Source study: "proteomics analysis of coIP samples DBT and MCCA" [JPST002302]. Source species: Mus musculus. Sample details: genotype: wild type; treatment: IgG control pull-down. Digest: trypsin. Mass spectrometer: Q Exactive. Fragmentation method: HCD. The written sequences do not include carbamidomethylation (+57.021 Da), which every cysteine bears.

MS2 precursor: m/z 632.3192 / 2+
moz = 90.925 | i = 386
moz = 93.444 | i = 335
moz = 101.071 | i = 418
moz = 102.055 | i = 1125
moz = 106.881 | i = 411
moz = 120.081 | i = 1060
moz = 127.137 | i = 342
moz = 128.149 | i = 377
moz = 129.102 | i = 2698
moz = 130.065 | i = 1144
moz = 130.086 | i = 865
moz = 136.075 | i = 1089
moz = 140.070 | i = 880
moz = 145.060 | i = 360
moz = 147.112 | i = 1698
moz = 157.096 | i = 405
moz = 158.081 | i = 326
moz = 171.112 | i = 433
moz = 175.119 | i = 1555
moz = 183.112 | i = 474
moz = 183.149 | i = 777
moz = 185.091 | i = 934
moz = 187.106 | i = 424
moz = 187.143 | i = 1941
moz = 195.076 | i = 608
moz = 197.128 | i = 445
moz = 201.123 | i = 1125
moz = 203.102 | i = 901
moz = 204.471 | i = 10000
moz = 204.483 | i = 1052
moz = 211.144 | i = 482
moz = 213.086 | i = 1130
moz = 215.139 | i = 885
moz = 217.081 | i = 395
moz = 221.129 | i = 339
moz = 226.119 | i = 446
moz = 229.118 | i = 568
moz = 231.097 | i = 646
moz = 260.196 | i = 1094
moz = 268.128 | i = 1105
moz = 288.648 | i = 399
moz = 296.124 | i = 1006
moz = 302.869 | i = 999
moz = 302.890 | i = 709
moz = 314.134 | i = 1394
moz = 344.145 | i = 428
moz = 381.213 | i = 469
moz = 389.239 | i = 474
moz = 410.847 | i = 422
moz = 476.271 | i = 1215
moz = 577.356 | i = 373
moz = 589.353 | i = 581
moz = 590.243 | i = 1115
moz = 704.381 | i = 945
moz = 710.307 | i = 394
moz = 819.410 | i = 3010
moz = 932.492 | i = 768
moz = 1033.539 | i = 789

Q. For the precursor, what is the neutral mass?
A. Take the m/z, subtract 1.00728, multiply what remains by 2, and you get 1262.624 Da.

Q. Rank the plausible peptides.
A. ETTLDDISQ(deam)IK
Posterior probability: 0.99
Other candidates: none close

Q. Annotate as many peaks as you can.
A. a1 = 102.055, y1-H2O = 129.102, y1-NH3 = 130.086, y1 = 147.112, a2 = 203.102, b2-H2O = 213.086, b2 = 231.097, y2 = 260.196, b3-H2O = 314.134, int(LDD) = 344.145, y3 = 389.239, y4 = 476.271, y5 = 589.353, y6 = 704.381, y7 = 819.410, y8 = 932.492, y9 = 1033.539

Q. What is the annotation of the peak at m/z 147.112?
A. The peak at m/z 147.112 belongs to y1, i.e. the last residue (K), charge 1+.